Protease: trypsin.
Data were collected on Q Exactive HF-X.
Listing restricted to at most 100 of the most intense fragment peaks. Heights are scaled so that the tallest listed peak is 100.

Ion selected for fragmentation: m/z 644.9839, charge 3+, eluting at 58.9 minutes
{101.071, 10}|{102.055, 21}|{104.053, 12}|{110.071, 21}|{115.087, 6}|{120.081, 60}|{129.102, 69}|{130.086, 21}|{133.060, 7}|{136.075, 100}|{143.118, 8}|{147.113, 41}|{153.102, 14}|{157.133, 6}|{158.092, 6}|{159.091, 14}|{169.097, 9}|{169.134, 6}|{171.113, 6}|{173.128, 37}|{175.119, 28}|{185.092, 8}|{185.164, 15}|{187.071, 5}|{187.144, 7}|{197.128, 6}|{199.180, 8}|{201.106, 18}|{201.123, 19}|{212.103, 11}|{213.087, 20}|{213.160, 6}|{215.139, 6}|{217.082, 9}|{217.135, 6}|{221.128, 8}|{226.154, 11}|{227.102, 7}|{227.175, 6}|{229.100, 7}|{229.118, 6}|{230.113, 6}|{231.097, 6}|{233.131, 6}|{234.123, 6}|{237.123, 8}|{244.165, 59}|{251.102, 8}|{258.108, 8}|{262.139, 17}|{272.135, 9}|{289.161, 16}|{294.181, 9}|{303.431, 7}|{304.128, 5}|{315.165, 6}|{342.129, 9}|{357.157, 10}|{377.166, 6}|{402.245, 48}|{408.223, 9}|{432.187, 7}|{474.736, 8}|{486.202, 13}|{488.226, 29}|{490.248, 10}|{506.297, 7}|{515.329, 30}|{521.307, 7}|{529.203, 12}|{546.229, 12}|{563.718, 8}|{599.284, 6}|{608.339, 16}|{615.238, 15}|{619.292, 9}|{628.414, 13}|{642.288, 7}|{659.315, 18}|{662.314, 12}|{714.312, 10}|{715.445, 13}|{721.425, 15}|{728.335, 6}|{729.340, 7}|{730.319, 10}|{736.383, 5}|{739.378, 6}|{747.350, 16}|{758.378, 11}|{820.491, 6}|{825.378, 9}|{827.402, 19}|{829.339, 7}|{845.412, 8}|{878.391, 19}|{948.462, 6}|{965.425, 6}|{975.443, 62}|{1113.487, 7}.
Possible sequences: {"NPNGYLVSIPMQELDDK": "99%"}
Modifications: none
Elemental formula: C84H133N21O29S
Calculated mass: 1931.9299 Da
Share of listed intensity explained: 42%
Observed mass: 1931.930 Da
Order not shown by the fragments: N1-P2, N3-Y5
Fragment assignments: {"147.113": "y_1 +K", "262.139": "y_2 +D", "377.166": "y_3 +D", "490.248": "y_4 +L", "619.292": "y_5 +E", "747.350": "y_6 +Q", "878.391": "y_7 +M", "975.443": "y_8 +P", "488.226": "y_8 2+", "212.103": "b_2 +NP", "546.229": "b_5 +NGY", "659.315": "b_6 +L", "758.378": "b_7 +V", "845.412": "b_8 +S", "129.102": "y_1-H2O", "130.086": "y_1-NH3", "729.340": "y_6-H2O", "730.319": "y_6-NH3", "529.203": "b_5-NH3", "642.288": "b_6-NH3", "827.402": "b_8-H2O", "357.157": "internal-PMQ", "432.187": "internal-PNGY", "486.202": "internal-PMQE", "599.284": "internal-PMQEL", "714.312": "internal-PMQELD", "101.071": "immonium Q", "102.055": "immonium E", "104.053": "immonium M", "136.075": "immonium Y"}